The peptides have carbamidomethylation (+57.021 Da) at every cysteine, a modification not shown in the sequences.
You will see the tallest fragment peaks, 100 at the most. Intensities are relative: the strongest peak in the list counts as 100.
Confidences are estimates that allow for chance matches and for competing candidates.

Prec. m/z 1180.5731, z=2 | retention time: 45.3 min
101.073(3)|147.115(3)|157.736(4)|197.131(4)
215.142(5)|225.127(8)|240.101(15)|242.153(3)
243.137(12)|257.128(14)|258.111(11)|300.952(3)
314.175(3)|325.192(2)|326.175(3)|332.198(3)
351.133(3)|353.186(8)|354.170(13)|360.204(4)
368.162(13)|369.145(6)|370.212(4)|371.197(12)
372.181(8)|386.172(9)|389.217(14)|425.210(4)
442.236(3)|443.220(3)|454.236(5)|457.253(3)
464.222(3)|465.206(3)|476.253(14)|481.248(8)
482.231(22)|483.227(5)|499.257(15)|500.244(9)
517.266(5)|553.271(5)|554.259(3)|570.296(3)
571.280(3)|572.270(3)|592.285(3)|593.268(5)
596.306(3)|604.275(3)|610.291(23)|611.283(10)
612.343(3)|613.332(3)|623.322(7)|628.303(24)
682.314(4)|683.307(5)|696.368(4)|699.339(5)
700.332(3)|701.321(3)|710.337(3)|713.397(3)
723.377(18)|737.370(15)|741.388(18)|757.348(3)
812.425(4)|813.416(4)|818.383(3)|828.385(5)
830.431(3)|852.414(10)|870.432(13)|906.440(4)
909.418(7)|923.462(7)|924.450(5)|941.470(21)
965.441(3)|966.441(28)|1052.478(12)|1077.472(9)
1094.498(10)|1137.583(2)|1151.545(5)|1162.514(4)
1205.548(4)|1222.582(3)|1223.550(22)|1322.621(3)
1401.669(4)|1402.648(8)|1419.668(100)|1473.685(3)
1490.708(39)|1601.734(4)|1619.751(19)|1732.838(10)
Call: ELEQQLEAPVEQGGDNFSGGQK [confident]
Mods: none | Monoisotopic mass: 2359.0928 Da | Precursor error: +16.5 ppm | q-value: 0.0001 | Precursor neutral mass: 2359.132 Da
Peaks accounted for:
  147.12 y_1+
  332.20 y_3+
  389.22 y_4+
  476.25 y_5+
  623.32 y_6+
  737.37 y_7+
  909.42 y_9+
  966.44 y_10+
  1094.50 y_11+
  1223.55 y_12+
  1322.62 y_13+
  1419.67 y_14+
  710.34 y_14++
  1490.71 y_15+
  1619.75 y_16+
  1732.84 y_17+
  243.14 b_2+
  372.18 b_3+
  500.24 b_4+
  628.30 b_5+
  741.39 b_6+
  870.43 b_7+
  941.47 b_8+
  1077.47 y_11-NH3+
  1401.67 y_14-H2O+
  1402.65 y_14-NH3+
  1473.69 y_15-NH3+
  1601.73 y_16-H2O+
  225.13 b_2-H2O+
  354.17 b_3-H2O+
  482.23 b_4-H2O+
  610.29 b_5-H2O+
  723.38 b_6-H2O+
  852.41 b_7-H2O+
  923.46 b_8-H2O+
  924.45 b_8-NH3+
  215.14 a_2+
  713.40 a_6+
  197.13 internal PV
  240.10 internal EQ-H2O
  242.15 internal QL
  257.13 internal QQ
  258.11 internal EQ
  314.18 internal LEA
  326.18 internal PVE
  353.19 internal LEQ-H2O
  368.16 internal EQQ-H2O
  370.21 internal QQL
  371.20 internal LEQ
  386.17 internal EQQ
  442.24 internal QLEA
  454.24 internal PVEQ
  499.26 internal LEQQ
  101.07 immonium Q

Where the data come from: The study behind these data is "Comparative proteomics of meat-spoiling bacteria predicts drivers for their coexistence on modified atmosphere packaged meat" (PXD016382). Protease used: trypsin. Run on Q Exactive HF-X, fragmented with HCD.